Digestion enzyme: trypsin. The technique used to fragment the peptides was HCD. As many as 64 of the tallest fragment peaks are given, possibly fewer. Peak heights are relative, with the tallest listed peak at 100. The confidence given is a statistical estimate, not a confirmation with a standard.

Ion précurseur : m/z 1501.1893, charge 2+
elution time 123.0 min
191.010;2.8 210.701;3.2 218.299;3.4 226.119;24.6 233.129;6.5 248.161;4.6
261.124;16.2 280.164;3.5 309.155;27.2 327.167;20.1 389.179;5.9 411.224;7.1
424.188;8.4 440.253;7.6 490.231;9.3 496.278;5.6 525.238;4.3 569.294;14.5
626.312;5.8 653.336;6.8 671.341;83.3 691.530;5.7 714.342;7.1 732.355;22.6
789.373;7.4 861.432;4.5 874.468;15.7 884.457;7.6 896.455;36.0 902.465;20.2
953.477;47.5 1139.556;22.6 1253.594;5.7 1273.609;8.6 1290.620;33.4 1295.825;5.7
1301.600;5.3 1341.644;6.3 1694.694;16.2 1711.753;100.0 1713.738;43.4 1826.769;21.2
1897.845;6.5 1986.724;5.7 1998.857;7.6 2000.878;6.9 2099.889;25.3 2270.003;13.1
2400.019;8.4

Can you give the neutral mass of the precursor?
In daltons, 3000.364, from (m/z − 1.00728) × 2.

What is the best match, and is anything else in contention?
YPQTLEGLTTADPNC[+57.0215]SNWGPQPYYTK [99%]

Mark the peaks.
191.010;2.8 [unknown] 210.701;3.2 [unknown] 218.299;3.4 [unknown] 226.119;24.6 [PQ internal] 233.129;6.5 [a2] 248.161;4.6 [y2]
261.124;16.2 [b2] 280.164;3.5 [unknown] 309.155;27.2 [PQT-H2O internal] 327.167;20.1 [PQT internal] 389.179;5.9 [b3] 411.224;7.1 [y3]
424.188;8.4 [PYY internal] 440.253;7.6 [PQTL internal] 490.231;9.3 [b4] 496.278;5.6 [unknown] 525.238;4.3 [PYYT internal] 569.294;14.5 [PQTLE internal]
626.312;5.8 [PQTLEG internal] 653.336;6.8 [y5-H2O] 671.341;83.3 [y5] 691.530;5.7 [unknown] 714.342;7.1 [b6-H2O] 732.355;22.6 [b6]
789.373;7.4 [b7] 861.432;4.5 [unknown] 874.468;15.7 [a8] 884.457;7.6 [b8-H2O] 896.455;36.0 [y7] 902.465;20.2 [b8]
953.477;47.5 [y8] 1139.556;22.6 [y9] 1253.594;5.7 [y10] 1273.609;8.6 [b12-NH3] 1290.620;33.4 [b12] 1295.825;5.7 [unknown]
1301.600;5.3 [unknown] 1341.644;6.3 [unknown] 1694.694;16.2 [y14-NH3] 1711.753;100.0 [y14] 1713.738;43.4 [unknown] 1826.769;21.2 [y15]
1897.845;6.5 [y16] 1986.724;5.7 [unknown] 1998.857;7.6 [y17] 2000.878;6.9 [unknown] 2099.889;25.3 [y18] 2270.003;13.1 [y20]
2400.019;8.4 [unknown]

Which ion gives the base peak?
For m/z 1711.753, the assignment is y14: the last 14 residues (PNCSNWGPQPYYTK), charge 1+.

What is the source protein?
Type II secretion system core protein G (B9G79_10910, A0A1Z3N999, Bdellovibrio bacteriovorus), residues 66 to 91.

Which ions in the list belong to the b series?
b2, b3, b4, b6, b7, b8 and b12.